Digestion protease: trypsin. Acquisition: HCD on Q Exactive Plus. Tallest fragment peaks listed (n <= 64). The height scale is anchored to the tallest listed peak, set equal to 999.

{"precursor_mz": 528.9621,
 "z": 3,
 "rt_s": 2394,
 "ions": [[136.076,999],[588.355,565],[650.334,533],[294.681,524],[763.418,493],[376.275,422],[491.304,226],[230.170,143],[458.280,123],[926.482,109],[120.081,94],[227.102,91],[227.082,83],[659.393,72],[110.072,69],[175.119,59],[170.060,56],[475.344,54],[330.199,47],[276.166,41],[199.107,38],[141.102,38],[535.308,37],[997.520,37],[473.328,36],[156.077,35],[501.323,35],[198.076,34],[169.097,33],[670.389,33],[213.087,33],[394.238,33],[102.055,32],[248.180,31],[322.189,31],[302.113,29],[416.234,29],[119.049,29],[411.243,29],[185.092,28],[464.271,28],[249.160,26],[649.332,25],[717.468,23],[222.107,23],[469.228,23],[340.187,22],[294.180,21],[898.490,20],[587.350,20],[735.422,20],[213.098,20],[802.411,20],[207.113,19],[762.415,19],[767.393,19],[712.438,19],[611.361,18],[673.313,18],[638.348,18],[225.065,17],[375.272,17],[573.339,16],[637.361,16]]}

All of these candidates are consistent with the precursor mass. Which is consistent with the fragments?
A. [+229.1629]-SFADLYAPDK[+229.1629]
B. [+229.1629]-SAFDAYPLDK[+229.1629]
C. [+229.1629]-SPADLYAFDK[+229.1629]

[+229.1629]-SFADLYAPDK[+229.1629], labeled A. b and y ion matches: 12 for A, 4 for B and 2 for C.

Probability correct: 0.99
Explained peaks:
ion	m/z
Imm-F	120.081
Imm-Y	136.076
int AP-CO	141.102
int AP	169.097
int PD-CO	185.092
int PD	213.087
cleaved tag	230.170
y3^2	294.681
y4^2	330.199
y1	376.275
b2	464.271
y2	491.304
b3	535.308
y3	588.355
b4	650.334
y4	659.393
a5	735.422
b5	763.418
a6	898.490
b6	926.482
b7	997.520